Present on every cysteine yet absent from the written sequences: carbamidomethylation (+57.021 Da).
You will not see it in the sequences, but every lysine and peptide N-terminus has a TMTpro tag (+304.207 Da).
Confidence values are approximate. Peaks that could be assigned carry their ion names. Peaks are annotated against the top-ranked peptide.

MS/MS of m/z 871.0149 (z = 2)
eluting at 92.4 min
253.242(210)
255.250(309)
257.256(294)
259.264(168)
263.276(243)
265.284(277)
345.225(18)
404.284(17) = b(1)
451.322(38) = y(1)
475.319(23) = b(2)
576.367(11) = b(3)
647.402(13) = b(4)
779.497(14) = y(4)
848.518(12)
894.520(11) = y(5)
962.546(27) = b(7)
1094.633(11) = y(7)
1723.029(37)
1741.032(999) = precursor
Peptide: VATASLDQTVK
Confidence: probable, 90%
Mods: only the fixed ones | Elemental formula: C64[13C]14H135N15[15N]4O24 | Calculated monoisotopic mass: 1740.0278 Da | Precursor error: -7.2 ppm | Cleavages seen: 7 of 10

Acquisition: Sample: Cricetulus griseus. Recorded for this sample: run type: fraction series; strain: CHO-K1 GS; material: cells; extract: tryptic peptides, high pH reversed-phase fraction; fraction: fraction 3. The peptides result from digestion with trypsin. Spectra were acquired on timsTOF Pro.